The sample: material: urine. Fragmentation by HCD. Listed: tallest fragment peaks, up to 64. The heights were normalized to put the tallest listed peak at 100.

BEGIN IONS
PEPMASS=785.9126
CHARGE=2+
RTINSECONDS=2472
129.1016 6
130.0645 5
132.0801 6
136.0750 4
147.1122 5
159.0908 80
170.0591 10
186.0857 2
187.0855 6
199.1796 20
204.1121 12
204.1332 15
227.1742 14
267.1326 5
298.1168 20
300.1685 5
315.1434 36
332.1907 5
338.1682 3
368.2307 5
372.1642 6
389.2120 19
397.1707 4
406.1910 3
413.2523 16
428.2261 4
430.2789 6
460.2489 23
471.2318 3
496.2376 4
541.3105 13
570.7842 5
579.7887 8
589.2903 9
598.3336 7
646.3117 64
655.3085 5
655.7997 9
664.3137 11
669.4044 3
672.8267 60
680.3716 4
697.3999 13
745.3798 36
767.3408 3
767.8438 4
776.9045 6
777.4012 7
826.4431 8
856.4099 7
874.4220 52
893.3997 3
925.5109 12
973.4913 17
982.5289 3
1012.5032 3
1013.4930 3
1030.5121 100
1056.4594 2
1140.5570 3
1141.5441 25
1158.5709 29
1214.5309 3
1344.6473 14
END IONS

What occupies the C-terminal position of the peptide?
K, lysine.

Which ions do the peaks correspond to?
1030.5121: y11+, 159.0908: immonium W, 646.3117: y7+, 672.8267: y13++, 874.4220: y9+, 315.1434: y7-NH3++, 745.3798: y8+, 1158.5709: y12+, 1141.5441: y12-NH3+, 460.2489: y5+, 199.1796: a2+, 389.2120: y4+, 973.4913: y10+, 413.2523: b3+, 204.1332: y2+, 227.1742: b2+, 1344.6473: y13+, 697.3999: b6+, 541.3105: b4+, 925.5109: b8+, 664.3137: y13-NH3++, 589.2903: y6+, 826.4431: b7+, 579.7887: y12++, 856.4099: y9-H2O+, 777.4012: precursor-NH3++, 598.3336: b5+, 372.1642: internal WQG, 129.1016: y1-H2O+, 776.9045: precursor-H2O++, 300.1685: internal LW, 147.1122: y1+, 570.7842: y12-H2O++, 332.1907: y3+, 428.2261: internal LWQ, 680.3716: b6-NH3+, 1140.5570: y12-H2O+, 669.4044: a6+, 471.2318: internal WQGV, 1012.5032: y11-H2O+, 1013.4930: y11-NH3+, 982.5289: b9+, 186.0857: internal QG

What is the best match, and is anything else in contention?
LLWQGVEVGEAGQGK (high, 99%)

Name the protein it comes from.
Basement membrane-specific heparan sulfate proteoglycan core protein (HSPG2, P98160), residues 4243 to 4257.

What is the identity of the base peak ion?
m/z 1030.5121 is y11+: the last 11 residues (GVEVGEAGQGK), charge 1+.

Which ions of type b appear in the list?
b2, b3, b4, b5, b6, b7, b8 and b9.